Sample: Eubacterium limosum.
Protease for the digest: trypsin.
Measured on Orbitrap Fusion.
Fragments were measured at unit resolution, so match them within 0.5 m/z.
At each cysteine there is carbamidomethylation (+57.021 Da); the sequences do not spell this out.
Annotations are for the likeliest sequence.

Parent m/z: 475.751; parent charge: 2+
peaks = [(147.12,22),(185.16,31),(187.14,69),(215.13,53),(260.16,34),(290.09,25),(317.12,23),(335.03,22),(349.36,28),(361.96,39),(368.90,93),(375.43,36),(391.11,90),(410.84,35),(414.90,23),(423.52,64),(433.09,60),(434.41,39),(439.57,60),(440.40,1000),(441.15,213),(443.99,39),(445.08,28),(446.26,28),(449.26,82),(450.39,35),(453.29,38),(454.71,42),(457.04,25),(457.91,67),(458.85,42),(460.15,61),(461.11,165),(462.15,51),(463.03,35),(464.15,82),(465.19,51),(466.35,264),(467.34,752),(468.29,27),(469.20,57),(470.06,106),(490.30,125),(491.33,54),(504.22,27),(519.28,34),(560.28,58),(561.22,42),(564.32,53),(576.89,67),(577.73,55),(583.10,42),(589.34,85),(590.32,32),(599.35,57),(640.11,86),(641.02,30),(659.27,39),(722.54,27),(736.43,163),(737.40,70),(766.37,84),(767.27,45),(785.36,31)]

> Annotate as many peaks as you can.
290.09 y2 +DR
391.11 y3 +T
490.30 y4 +V
589.34 y5 +V
736.43 y6 +F
368.90 y6²⁺
215.13 b2 +DV
461.11 b4 +FV
560.28 b5 +V
187.14 a2
462.15 b4 isotope
491.33 y4 isotope
590.32 y5 isotope
737.40 y6 isotope

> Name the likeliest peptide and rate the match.
DVFVVTDR 98%

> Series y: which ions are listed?
y2, y3, y4, y5 and y6.